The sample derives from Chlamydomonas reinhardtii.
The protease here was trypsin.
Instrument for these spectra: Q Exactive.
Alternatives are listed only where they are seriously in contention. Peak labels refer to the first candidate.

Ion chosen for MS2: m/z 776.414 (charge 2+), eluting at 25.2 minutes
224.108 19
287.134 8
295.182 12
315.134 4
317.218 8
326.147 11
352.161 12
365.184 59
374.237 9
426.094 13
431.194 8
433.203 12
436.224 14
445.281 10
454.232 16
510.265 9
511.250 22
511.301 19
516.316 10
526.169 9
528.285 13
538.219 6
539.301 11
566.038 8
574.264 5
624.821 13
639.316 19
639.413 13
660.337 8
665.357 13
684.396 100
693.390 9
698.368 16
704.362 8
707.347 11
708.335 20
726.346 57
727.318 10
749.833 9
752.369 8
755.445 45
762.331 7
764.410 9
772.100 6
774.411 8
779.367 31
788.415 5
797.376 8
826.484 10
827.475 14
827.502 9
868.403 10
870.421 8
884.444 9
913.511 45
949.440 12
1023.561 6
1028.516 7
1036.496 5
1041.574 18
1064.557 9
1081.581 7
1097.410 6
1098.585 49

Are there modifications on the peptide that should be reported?
Yes. What should be reported: cyclisation to pyroglutamate on the N-terminus.

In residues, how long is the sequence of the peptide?
Residue count: 18.

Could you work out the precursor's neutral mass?
Result 1550.813 Da; calc: (m/z − 1.00728) × 2.

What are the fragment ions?
317.218,y3
374.237,y4
445.281,y5
516.316,y6
684.396,y8
755.445,y9
826.484,y10
913.511,y11
1041.574,y12
1098.585,y13
454.232,b5
511.250,b6
639.316,b7
726.346,b8
797.376,b9
868.403,b10
1036.496,b12
1023.561,y12-H2O
1081.581,y13-NH3
365.184,b4-H2O
436.224,b5-H2O
708.335,b8-H2O
779.367,b9-H2O
287.134,internal QSA

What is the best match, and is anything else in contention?
1) [Gln->pyro-Glu]-QLASAGQSAAPAAAGAVK, 0.99

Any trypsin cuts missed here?
None.